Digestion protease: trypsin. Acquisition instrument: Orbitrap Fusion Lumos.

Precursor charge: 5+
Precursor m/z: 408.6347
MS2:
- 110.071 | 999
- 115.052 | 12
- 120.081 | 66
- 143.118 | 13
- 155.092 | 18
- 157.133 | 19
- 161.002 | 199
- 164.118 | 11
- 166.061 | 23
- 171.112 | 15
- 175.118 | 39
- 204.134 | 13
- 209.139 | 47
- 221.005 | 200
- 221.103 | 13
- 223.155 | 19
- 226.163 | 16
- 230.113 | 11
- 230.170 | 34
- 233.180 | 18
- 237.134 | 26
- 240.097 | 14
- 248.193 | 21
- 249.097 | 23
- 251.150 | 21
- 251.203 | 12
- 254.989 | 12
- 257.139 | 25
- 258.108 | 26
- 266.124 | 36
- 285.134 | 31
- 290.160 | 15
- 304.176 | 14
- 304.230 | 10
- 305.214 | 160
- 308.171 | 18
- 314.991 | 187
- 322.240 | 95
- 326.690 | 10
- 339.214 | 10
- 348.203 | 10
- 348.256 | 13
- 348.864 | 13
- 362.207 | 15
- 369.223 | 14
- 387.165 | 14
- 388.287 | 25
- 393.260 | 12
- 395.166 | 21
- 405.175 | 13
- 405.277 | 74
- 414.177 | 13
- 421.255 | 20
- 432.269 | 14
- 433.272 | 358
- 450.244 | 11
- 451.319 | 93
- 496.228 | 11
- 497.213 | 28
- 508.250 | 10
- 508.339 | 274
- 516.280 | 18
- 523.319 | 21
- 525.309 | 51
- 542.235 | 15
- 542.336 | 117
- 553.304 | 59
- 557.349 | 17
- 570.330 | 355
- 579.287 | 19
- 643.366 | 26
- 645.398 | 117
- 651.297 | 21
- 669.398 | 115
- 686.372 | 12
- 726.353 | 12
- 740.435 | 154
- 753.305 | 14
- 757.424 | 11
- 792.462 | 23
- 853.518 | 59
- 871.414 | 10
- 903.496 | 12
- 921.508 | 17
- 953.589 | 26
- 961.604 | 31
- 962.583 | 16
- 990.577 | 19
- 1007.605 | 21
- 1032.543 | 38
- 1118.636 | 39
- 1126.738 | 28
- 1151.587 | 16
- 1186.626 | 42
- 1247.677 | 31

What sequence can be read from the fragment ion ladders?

The precursor's neutral mass is 2038.137 Da, given m/z 408.6347 and charge 5+.

y series read C-terminus first; origin at water plus a proton (19.018):
y1 451.319: +432.301 = K(+304.21)
y2 508.339: +57.020 = G
y3 645.398: +137.059 = H
y4 792.462: +147.064 = F
y5 921.508: +129.046 = E
y7 1186.626: +265.118 = a gap that fits H + Q (order open)
From: last y ion; to: whole peptide (MH+); difference: 852.52 = residues left unassigned

b fragments, read from the N-terminus, starting with one proton (1.007):
b1 433.272: +432.265 = Q with the terminal +304.21
b2 570.330: +137.058 = H
b3 669.398: +99.068 = V
b4 740.435: +71.037 = A
b5 853.518: +113.083 = L/I
b6 990.577: +137.059 = H
b7 1118.636: +128.059 = Q
b8 1247.677: +129.041 = E

Match = (+304.21)-QHVALHQEFHGK(+304.21), mass (calc.) = 2038.136 Da. Note that the steps do not separate L from I.

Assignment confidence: 99%
Matched peaks: y1 451.32 | y1 2+ 226.16 | y2 508.34 | y3 645.40 | y4 792.46 | y5 921.51 | y7 1186.63 | b1 433.27 | b2 570.33 | b3 669.40 | b4 740.44 | b5 853.52 | b6 990.58 | b7 1118.64 | b8 1247.68 | y5-H2O 903.50 | y6-NH3 1032.54 | y6-H2O 2+ 516.28 | b2-NH3 553.30 | b3-NH3 2+ 326.69 | b4-NH3 2+ 362.21 | a1 405.28 | a2 542.34 | a6 962.58 | internal VA-CO 143.12 | internal VA 171.11 | internal HV-CO 209.14 | internal LH-CO 223.16 | internal QE-CO 230.11 | internal HV 237.13 | internal QE-H2O 240.10 | internal LH 251.15 | internal FH-CO 257.14 | internal QE 258.11 | internal HQ 266.12 | internal FH 285.13 | internal HVA 308.17 | internal QEF-H2O 387.17 | internal HQE 395.17 | internal QEF 405.18 | internal EFH 414.18 | internal HVAL 421.26 | internal ALHQ 450.24 | internal LHQE 508.25 | internal HQEF 542.24 | immonium H 110.07 | immonium F 120.08 | whole tag 305.21